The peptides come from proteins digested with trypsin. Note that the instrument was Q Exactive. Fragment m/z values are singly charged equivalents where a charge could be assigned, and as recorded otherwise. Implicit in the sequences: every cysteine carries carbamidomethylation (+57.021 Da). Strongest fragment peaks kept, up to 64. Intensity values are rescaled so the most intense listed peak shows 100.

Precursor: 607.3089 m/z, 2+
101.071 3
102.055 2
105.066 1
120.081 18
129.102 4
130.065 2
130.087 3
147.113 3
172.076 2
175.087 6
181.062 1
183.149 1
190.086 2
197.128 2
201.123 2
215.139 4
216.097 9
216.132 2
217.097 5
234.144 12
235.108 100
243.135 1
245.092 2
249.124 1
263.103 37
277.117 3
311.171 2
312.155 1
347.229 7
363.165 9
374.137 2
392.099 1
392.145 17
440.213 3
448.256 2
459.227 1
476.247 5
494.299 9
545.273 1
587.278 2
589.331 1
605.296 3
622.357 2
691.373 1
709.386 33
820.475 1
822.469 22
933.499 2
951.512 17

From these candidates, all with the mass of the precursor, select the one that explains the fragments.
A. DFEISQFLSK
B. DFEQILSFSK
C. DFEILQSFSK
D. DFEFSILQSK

A fits best. Matched b and y ions per candidate: 10 for A, 6 for B, 7 for C and 6 for D.

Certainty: 99%
Identified fragments:
147.113: y1
234.144: y2
347.229: y3
494.299: y4
622.357: y5
709.386: y6
822.469: y7
951.512: y8
263.103: b2
392.145: b3
129.102: y1-H2O
130.087: y1-NH3
216.132: y2-H2O
691.373: y6-H2O
933.499: y8-H2O
245.092: b2-H2O
374.137: b3-H2O
235.108: a2
201.123: int(IS)
215.139: int(EI-CO)
216.097: int(SQ)
243.135: int(EI)
249.124: int(FE-CO)
277.117: int(FE)
363.165: int(SQF)
476.247: int(ISQF)
101.071: immonium Q
102.055: immonium E
120.081: immonium F